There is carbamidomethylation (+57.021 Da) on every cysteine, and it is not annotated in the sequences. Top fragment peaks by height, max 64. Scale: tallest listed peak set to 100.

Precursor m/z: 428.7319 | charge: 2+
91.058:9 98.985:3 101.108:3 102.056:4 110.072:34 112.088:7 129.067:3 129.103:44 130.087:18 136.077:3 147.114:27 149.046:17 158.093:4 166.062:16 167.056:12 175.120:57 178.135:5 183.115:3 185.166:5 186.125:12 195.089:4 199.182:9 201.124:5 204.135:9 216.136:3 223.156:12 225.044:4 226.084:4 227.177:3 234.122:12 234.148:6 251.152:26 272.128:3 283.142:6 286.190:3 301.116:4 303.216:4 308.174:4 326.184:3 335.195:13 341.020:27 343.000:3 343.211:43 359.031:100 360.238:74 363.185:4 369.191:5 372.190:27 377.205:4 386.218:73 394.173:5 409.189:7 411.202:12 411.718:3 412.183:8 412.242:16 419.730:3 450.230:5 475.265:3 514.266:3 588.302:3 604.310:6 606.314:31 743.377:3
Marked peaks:
147.114,y1
234.148,y2
335.195,y3
606.314,y6
743.377,y7
372.190,y7++
251.152,b2
308.174,b3
129.103,y1-H2O
130.087,y1-NH3
216.136,y2-H2O
588.302,y6-H2O
363.185,y7-H2O++
223.156,a2
419.730,prec-H2O++
272.128,int. GVD
409.189,int. HGVD
101.108,imm K
110.072,imm H
Sequences that fit: {"LHGVDTSK": "99%"}
Mods: none
Mass error: +4.9 ppm
Intensity explained: 30%
Observed mass: 855.449 Da
Order not fixed by the main ion series: V4-D5

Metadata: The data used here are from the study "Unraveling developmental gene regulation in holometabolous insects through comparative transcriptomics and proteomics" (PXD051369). The analysed material came from Bombyx mori. Conditions of this sample: material: whole animal; time: egg, freshly laid (white); stage: egg. The sample was digested using trypsin. Fragmentation was carried out by HCD, with Orbitrap Exploris 480 as the instrument.